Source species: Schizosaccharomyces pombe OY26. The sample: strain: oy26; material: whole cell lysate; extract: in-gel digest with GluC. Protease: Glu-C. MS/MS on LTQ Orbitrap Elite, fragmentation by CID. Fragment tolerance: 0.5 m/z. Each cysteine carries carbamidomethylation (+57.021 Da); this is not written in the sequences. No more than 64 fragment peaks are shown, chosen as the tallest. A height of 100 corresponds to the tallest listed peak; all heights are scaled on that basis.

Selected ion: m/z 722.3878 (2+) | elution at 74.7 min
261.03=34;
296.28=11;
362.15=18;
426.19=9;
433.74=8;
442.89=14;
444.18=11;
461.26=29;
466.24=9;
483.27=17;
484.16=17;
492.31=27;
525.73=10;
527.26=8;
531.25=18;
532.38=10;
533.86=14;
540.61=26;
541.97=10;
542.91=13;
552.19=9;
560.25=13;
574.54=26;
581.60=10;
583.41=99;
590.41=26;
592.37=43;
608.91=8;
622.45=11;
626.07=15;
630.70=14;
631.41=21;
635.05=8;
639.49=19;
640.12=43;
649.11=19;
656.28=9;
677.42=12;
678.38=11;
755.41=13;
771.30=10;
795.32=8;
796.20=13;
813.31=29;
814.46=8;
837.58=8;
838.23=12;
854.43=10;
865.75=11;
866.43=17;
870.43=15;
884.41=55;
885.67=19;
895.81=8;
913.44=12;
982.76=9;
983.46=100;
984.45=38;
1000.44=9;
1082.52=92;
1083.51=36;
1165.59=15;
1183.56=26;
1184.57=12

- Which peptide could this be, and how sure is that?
  LDSKSPNAAVVTLE, 99%

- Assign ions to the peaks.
  261.03 y2; 362.15 y3; 426.19 b4-H2O; 433.74 b9-H2O++; 444.18 b4; 461.26 y4; 531.25 b5; 560.25 y5; 592.37 b12++; 631.41 y6; 795.32 b8-H2O; 813.31 b8; 814.46 b8 isotope; 866.43 b9-H2O; 884.41 b9; 913.44 y9; 983.46 b10; 984.45 b10 isotope; 1000.44 y10; 1082.52 b11; 1083.51 b11 isotope; 1165.59 b12-H2O; 1183.56 b12; 1184.57 b12 isotope

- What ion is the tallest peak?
  m/z 983.46 is due to b10, that is, the first 10 residues (LDSKSPNAAV), charge 1+.

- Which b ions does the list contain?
  b4, b5, b8, b9, b10, b11 and b12.

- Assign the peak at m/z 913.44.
  Peak m/z 913.44 -> y9: the last 9 residues (PNAAVVTLE), charge 1+.

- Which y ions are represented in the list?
  y2, y3, y4, y5, y6, y9 and y10.